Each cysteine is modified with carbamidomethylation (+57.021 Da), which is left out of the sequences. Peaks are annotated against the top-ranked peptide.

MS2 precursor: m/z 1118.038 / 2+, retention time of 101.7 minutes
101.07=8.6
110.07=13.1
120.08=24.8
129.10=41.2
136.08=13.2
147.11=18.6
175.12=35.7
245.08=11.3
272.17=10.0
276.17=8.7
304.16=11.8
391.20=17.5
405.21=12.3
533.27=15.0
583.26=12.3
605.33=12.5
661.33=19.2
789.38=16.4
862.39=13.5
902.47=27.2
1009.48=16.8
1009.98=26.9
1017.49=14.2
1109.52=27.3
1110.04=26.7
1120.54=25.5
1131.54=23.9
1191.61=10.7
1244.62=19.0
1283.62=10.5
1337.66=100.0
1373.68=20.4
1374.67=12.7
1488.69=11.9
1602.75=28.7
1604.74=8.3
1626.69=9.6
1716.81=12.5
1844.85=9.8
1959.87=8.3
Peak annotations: {"175.12": "y1", "304.16": "y2", "405.21": "y3", "533.27": "y4", "661.33": "y5", "789.38": "y6", "902.47": "y7", "1017.49": "y8", "1131.54": "y9", "1244.62": "y10", "1373.68": "y11", "1488.69": "y12", "1602.75": "y13", "1844.85": "y15", "1959.87": "y16", "276.17": "b2", "391.20": "b3", "862.39": "b7", "1109.52": "parent-NH3^2", "245.08": "DE internal", "101.07": "immonium Q", "120.08": "immonium F"}
Top candidate: KFDELNDELNDLQQQTER (confidence 0.99)
Modified residues: none; Chemical formula: C93H147N27O37; Calculated monoisotopic mass: 2234.0451 Da; Backbone bonds with an ion: 15 of 17; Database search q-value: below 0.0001; Protein's organism: Candida albicans; Order taken from the database: K1-F2, E4-L5

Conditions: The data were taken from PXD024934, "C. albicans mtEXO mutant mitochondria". organism=Candida albicans. Experimental condition: material: isolated mitochondria; extract: FASP trypsin digest. Protease: trypsin. Instrument used: LTQ Orbitrap Elite. Fragmentation used: HCD.